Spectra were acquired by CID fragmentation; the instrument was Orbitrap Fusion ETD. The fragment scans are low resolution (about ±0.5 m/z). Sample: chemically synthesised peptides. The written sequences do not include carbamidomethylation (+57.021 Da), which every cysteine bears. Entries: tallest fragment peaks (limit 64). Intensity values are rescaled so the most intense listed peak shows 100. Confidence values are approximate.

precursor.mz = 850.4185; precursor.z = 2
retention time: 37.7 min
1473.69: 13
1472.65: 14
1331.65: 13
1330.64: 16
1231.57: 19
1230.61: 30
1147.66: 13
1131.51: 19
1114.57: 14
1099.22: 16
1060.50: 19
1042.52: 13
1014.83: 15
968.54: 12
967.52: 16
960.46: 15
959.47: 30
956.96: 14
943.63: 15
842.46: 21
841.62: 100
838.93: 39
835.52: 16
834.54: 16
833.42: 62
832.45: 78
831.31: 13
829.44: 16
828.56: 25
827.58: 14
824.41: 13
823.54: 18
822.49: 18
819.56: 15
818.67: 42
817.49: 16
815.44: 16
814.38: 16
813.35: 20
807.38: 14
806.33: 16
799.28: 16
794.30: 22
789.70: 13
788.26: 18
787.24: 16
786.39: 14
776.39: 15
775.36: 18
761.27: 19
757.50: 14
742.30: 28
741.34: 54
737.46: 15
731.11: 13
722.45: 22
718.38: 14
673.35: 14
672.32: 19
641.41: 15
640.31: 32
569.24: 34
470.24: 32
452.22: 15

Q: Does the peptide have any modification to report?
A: Yes. What should be reported: oxidation on M7.

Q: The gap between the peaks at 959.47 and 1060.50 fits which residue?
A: The distance between the peaks is 101.03, which fits the residue mass of threonine (T), 101.05.

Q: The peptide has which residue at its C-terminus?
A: Glycine (G).

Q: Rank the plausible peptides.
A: {"VQAASEM[+15.9949]LLTAVQEHG": "confident"}

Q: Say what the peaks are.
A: y4 (470.24), y5 (569.24), y6 (640.31), y7 (741.34), y9 (967.52), y10 (1114.57), y12 (1330.64), y14 (1472.65), b9 (959.47), b10 (1060.50), b11 (1131.51), b12 (1230.61), y4-H2O (452.22), b10-H2O (1042.52), p-H2O^2 (841.62), y6+i (641.41), y7+i (742.30), b9+i (960.46), y9+i (968.54), b12+i (1231.57), y12+i (1331.65), y14+i (1473.69)

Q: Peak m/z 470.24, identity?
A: You are looking at y4 at m/z 470.24, which corresponds to the last 4 residues (QEHG), charge 1+.

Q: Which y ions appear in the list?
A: y4, y5, y6, y7, y9, y10, y12 and y14.

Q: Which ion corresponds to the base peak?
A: m/z 841.62 is p-H2O^2: the whole peptide after loss of water.

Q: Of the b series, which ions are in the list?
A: b9, b10, b11 and b12.